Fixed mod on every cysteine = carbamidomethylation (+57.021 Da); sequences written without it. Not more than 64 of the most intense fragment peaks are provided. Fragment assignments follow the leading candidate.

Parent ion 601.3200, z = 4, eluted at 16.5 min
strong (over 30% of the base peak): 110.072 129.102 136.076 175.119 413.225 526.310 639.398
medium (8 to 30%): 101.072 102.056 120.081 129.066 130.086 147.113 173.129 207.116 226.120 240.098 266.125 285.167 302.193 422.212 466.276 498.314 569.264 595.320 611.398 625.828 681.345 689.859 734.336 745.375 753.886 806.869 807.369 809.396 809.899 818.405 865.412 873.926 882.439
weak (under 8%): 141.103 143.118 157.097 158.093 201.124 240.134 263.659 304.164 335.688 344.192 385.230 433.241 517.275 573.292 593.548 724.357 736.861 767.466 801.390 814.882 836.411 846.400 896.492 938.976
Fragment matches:
m/z 175.119: y1
m/z 413.225: b3
m/z 526.310: b4
m/z 136.076: Y immonium
m/z 639.398: b5
m/z 818.405: y12(2+)
m/z 498.314: a4
m/z 873.926: y13-NH3(2+)
m/z 882.439: y13(2+)
m/z 101.072: Q immonium
m/z 753.886: y11(2+)
m/z 689.859: y10(2+)
m/z 809.899: y12-NH3(2+)
m/z 102.056: E immonium
m/z 466.276: y3
m/z 745.375: y11-NH3(2+)
m/z 809.396: y12-H2O(2+)
m/z 611.398: a5
m/z 595.320: y4
m/z 625.828: y9(2+)
m/z 285.167: b2
m/z 681.345: y10-NH3(2+)
m/z 207.116: b3(2+)
m/z 896.492: b7
m/z 724.357: y5
m/z 263.659: b4(2+)
m/z 385.230: a3
m/z 938.976: y14(2+)
m/z 158.093: y1-NH3
Proposed peptide: RQQLLQEQQLREQEEYKR
Certainty: confident
Backbone bonds with an ion: 12 of 17
Measured neutral mass: 2401.251 Da

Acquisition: Sample species: Homo sapiens. Proteome profiling of primary human endothelial cells and fibroblasts activated with interleukin 1-beta, fractionated into secreted, cytoplasmic and nuclear proteins and quantified label-free. This dataset holds the nuclear protein fraction of untreated (control) normal human dermal fibroblasts. Recorded for this sample: material: primary fibroblasts; treatment: untreated control; extract: nuclear protein fraction; method: LC-MS/MS Q Exactive, data-dependent, label-free. Protease: trypsin. These are HCD spectra.